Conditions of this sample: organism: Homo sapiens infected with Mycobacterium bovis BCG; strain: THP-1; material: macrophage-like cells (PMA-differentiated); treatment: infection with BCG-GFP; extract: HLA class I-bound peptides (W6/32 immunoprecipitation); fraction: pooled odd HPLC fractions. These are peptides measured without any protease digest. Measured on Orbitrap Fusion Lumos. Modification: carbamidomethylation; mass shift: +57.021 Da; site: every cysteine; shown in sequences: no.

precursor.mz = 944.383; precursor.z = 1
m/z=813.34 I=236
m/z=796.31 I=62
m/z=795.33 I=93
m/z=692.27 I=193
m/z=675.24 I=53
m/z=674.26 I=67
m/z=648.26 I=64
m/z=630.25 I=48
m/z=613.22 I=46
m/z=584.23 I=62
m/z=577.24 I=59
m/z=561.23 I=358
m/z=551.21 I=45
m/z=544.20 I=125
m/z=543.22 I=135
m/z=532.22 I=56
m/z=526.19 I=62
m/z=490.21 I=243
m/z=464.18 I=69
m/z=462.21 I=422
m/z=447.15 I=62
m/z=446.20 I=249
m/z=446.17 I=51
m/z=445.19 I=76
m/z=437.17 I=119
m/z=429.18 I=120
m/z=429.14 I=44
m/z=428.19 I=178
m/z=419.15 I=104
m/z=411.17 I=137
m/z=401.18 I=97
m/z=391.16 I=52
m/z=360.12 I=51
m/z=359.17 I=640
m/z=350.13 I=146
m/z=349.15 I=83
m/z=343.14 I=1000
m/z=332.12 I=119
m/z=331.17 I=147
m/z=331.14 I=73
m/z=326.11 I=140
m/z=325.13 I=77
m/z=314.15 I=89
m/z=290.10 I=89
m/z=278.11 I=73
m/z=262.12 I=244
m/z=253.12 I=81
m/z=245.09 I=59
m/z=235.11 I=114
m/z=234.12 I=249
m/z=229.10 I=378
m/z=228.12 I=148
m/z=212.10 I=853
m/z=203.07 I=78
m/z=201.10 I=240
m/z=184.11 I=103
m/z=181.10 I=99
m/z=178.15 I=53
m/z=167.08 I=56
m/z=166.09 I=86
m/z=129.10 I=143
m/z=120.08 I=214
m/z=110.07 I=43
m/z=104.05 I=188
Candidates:
  MPNFSDSF, probability 0.99
Modified residues: none | Monoisotopic mass: 943.3746 Da | Share of listed intensity explained: 57% | Bonds covered: 7 of 7 | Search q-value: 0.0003
Identified fragments: 343.14 [b3], 359.17 [internal PNF], 462.21 [a4], 229.10 [b2], 561.23 [internal PNFSD], 446.20 [internal PNFS], 490.21 [b4], 201.10 [a2], 813.34 [y7], 120.08 [immonium F], 692.27 [b6], 104.05 [immonium M], 350.13 [y3-H2O], 437.17 [y4-H2O], 235.11 [y2-H2O], 795.33 [y7-H2O], 290.10 [internal SDS], 166.09 [y1], 349.15 [internal NFS], 253.12 [y2], 331.14 [internal NFS-H2O], 464.18 [internal NFSD], 674.26 [b6-H2O], 648.26 [internal PNFSDS], 584.23 [y5-H2O], 796.31 [y7-NH3], 577.24 [b5], 675.24 [b6-NH3]